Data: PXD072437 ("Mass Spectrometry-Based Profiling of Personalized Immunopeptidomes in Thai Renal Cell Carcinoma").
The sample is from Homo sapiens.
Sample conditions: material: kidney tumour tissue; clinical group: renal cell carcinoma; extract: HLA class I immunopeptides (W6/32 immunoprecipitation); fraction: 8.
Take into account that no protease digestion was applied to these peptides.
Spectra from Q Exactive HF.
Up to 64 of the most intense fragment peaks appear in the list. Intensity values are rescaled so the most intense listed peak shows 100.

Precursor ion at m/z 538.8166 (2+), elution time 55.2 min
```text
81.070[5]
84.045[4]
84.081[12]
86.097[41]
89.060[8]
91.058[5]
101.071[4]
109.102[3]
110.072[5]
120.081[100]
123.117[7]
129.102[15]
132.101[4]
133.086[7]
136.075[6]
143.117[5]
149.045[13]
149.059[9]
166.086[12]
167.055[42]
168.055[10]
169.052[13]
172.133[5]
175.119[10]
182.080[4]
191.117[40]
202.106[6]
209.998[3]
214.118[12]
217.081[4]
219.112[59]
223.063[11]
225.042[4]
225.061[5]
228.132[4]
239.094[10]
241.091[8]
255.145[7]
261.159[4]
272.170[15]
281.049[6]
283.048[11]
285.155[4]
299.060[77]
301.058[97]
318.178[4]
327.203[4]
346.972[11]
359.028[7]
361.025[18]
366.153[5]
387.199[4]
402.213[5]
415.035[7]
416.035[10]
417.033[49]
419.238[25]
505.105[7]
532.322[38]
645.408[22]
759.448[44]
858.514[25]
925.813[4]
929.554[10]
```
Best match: FAVNLIFPR (confident)
Modified residues: none; Chemical formula: C53H81N13O11; Share of listed intensity explained: 46%; Bond coverage: 8 of 8; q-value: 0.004; Source protein: Transmembrane glycoprotein NMB (GPNMB, Q14956); Location: 96-104; Protein's organism: Homo sapiens; Measured neutral mass: 1075.619 Da; Order taken from the database: none
Assignments: 175.12: y1+, 272.17: y2+, 419.24: y3+, 532.32: y4+, 645.41: y5+, 759.45: y6+, 858.51: y7+, 929.55: y8+, 219.11: b2+, 318.18: b3+, 255.15: y2-NH3+, 402.21: y3-NH3+, 191.12: a2+, 214.12: internal-VN, 228.13: internal-NL, 261.16: internal-IF, 285.16: internal-AVN, 327.20: internal-VNL, 86.10: imm L/I, 120.08: imm F